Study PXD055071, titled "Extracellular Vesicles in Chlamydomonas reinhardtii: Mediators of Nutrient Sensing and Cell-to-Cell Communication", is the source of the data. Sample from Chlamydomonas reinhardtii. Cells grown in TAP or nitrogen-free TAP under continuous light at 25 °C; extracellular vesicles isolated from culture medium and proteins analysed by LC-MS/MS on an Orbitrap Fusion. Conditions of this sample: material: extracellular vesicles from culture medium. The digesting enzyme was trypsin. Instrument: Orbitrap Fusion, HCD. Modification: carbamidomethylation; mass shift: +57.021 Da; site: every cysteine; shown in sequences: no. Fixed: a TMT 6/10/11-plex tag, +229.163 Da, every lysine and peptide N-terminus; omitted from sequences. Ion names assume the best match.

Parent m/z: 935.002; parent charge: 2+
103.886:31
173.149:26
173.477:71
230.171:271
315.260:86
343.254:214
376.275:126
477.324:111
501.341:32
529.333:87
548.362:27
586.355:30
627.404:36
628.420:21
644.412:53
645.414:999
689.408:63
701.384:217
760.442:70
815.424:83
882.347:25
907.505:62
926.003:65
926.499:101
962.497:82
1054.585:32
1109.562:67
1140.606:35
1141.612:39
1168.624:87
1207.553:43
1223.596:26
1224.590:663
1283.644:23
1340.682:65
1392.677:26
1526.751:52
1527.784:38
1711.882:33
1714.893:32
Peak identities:
- y1, 376.275
- y2, 477.324
- y3, 548.362
- y4, 645.414
- y5, 760.442
- y6, 907.505
- y7, 1054.585
- y8, 1168.624
- y9, 1283.644
- y10, 1340.682
- y11, 1526.751
- b1, 343.254
- b2, 529.333
- b3, 586.355
- b4, 701.384
- b5, 815.424
- b6, 962.497
- b7, 1109.562
- b8, 1224.590
- b10, 1392.677
- y4-H2O, 627.404
- b8-NH3, 1207.553
- a1, 315.260
- a2, 501.341
- prec-H2O^2, 926.003
- prec-NH3^2, 926.499
- whole tag, 230.171
Peptide: LWGDNFFDPATK (prob. 0.99)
Modified residues: only the fixed ones
Elemental formula: C83[13C]8H131N17[15N]2O23
Explained intensity: 88%
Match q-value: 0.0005
Organism: Chlamydomonas reinhardtii
Precursor neutral mass: 1867.989 Da
Residues the ladder does not order: none